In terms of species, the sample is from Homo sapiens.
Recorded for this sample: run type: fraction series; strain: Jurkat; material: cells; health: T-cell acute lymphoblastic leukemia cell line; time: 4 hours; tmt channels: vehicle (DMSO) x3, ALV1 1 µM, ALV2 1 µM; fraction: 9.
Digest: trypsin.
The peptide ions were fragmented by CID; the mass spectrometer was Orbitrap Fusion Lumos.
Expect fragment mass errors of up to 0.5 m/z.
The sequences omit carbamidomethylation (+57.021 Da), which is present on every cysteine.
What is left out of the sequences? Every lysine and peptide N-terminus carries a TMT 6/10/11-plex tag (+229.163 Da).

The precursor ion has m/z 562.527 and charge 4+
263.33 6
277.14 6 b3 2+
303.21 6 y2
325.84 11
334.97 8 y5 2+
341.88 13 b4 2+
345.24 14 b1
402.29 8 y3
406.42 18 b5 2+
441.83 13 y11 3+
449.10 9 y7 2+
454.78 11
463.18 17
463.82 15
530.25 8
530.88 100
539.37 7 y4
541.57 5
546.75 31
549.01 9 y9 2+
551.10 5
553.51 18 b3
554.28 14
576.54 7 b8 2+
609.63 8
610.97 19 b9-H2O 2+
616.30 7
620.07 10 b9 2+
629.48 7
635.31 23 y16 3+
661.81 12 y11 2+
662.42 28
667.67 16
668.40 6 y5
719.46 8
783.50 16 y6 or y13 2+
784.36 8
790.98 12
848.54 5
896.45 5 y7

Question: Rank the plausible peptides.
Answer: {"DAHEENPESILDEHVQR": "very strong"}

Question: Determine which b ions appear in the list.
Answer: b1, b3, b4, b5, b8 and b9.

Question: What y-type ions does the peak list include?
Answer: y2, y3, y4, y5, y7, y9, y11 and y16.

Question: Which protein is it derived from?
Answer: Axin-1 (AXIN1, O15169), residues 461 to 477.